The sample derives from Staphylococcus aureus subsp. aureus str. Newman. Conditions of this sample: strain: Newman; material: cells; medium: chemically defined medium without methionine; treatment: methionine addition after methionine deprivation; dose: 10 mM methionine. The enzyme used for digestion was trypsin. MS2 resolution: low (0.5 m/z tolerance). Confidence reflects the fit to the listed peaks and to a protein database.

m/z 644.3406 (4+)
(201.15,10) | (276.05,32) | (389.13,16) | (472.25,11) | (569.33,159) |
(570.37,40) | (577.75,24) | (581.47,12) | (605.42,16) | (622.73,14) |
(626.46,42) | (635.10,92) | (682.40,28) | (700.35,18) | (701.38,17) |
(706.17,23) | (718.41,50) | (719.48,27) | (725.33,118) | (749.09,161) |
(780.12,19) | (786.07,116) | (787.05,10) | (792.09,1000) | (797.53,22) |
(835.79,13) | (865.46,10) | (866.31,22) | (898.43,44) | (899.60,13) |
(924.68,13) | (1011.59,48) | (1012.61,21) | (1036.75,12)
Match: SIEAGTVEINEAGR[Label:13C(6)15N(4)]K[Label:13C(6)15N(2)]PDLPFGGYK[Label:13C(6)15N(2)] (60%)
Neutral mass: 2573.333 Da
Annotated peaks: 569.33 = y10(2+) | 725.33 = y20(3+) | 749.09 = y21(3+) | 786.07 = y22-H2O(3+) | 792.09 = y22(3+)